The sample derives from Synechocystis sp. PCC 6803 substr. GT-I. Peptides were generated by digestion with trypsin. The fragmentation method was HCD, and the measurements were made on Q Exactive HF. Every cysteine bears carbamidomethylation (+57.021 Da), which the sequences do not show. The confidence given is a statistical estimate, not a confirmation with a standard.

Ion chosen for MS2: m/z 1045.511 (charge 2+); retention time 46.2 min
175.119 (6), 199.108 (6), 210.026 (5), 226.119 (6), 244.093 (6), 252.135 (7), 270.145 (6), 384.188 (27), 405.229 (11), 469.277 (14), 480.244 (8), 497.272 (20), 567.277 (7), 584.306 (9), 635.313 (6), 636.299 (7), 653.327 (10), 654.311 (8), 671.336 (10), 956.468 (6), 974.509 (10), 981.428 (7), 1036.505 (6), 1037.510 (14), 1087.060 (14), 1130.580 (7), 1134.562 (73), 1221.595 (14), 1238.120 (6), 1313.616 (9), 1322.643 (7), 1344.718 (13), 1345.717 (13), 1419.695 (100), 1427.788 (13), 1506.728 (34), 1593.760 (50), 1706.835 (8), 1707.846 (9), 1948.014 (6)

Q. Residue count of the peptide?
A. It contains 20 residues.

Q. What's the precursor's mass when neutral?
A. 2089.007 Da = 2 × (m/z − 1.00728).

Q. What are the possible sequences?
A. PTANLSSPTSPPTFTADMVR
Match confidence: 99%

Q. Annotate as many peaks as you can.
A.
y1: 175.119
b2: 199.108
b3-H2O: 252.135
b3: 270.145
b4: 384.188
y3: 405.229
a5: 469.277
b5-NH3: 480.244
b5: 497.272
b6-NH3: 567.277
b6: 584.306
b7-H2O: 653.327
b7-NH3: 654.311
b7: 671.336
b10: 956.468
prec-H2O 2+: 1036.505
y9: 1037.510
y10: 1134.562
y11: 1221.595
y12: 1322.643
y13: 1419.695
y14: 1506.728
y15: 1593.760
y16: 1706.835
y16 iso1: 1707.846